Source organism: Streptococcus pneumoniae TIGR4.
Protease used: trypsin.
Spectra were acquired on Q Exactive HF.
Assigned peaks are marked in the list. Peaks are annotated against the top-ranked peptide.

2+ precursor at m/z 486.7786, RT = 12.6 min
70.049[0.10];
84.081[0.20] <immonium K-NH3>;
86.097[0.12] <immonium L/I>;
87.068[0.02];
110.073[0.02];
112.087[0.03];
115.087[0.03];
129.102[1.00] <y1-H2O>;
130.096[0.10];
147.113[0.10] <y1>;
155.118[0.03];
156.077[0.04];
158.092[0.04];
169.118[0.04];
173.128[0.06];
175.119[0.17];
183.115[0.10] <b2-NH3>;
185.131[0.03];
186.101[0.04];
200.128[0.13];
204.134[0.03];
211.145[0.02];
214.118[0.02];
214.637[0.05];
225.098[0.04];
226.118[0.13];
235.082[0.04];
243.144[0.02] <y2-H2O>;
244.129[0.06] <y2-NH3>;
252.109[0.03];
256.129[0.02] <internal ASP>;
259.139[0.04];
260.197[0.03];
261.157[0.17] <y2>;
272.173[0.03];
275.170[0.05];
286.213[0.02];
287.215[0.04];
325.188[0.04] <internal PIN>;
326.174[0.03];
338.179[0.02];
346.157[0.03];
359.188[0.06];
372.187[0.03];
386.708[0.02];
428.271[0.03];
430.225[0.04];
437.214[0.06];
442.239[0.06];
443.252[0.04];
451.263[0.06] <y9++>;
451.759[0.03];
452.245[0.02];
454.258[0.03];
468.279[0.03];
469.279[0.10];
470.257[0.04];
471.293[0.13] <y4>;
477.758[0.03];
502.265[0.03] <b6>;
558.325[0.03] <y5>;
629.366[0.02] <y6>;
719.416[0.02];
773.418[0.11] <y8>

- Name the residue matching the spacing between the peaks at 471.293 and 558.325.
  The gap comes to 87.032. The residue that fits is serine (S), residue mass 87.032.

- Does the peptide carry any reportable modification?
  No, nothing to report.

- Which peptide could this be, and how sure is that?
  AKGSASPINK (prob. 0.99)

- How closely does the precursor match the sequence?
  That is an error of +2.7 ppm, since the calculated m/z is 486.7773.

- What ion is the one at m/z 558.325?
  Identity of m/z 558.325: y5 - the last 5 residues (SPINK), charge 1+.

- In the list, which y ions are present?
  y1, y2, y4, y5, y6, y8 and y9.